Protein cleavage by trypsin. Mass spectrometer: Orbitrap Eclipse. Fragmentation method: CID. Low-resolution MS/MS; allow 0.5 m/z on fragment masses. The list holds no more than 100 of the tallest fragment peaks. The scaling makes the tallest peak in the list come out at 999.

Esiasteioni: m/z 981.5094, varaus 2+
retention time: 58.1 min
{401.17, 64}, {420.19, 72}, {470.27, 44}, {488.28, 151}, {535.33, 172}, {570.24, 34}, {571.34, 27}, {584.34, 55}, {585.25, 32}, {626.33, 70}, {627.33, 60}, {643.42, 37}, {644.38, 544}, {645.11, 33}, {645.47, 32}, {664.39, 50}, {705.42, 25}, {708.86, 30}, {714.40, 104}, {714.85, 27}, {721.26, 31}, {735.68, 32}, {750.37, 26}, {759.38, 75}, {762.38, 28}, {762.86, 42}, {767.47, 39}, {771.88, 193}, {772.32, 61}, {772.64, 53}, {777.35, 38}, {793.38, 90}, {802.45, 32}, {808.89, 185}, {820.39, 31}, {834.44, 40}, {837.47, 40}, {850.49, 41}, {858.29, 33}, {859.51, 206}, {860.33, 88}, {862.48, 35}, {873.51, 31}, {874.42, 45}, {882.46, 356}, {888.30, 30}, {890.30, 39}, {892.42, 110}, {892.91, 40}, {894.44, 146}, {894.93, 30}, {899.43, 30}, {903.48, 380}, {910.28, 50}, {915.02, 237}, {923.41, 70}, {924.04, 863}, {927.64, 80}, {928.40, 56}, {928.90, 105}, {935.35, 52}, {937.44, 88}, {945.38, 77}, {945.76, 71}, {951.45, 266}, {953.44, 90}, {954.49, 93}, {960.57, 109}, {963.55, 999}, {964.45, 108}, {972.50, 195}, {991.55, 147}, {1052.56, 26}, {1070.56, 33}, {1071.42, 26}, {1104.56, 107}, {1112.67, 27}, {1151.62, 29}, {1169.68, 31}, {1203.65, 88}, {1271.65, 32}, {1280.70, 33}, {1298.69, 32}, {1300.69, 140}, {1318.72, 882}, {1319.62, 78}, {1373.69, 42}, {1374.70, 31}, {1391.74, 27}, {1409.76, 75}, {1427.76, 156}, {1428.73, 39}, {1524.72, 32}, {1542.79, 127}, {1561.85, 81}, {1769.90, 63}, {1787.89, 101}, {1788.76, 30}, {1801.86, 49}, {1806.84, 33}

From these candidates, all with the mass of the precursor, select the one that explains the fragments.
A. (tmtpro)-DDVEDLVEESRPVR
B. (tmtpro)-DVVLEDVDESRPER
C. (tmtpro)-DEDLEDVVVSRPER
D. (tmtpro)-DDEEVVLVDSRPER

Option D. Matched fragment ions of the b and y series: 10 for A, 11 for B, 12 for C and 24 for D.

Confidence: 99%
Assignments:
ion	m/z
a6	963.55
b9	1318.72
y5	644.38
p-H2O++	972.50
y13++	771.88
b2	535.33
y12	1427.76
b6	991.55
b13++	894.44
b9-H2O	1300.69
y13	1542.79
b5	892.42
b7	1104.56
y12++	714.40
b13	1787.89
y8-NH3	954.49
y8-H2O	953.44
b4	793.38
b8	1203.65
b11	1561.85
b9 isotope	1319.62
y12-H2O	1409.76
y6	759.38
b1	420.19
y5-H2O	626.33
y3	401.17
b13-H2O	1769.90
b3	664.39
b5-H2O	874.42
y12 isotope	1428.73
y9	1070.56
y11-H2O	1280.70
y13-H2O	1524.72
y11	1298.69
y10	1169.68
b13 isotope	1788.76
y10-H2O	1151.62
y9-H2O	1052.56
y9 isotope	1071.42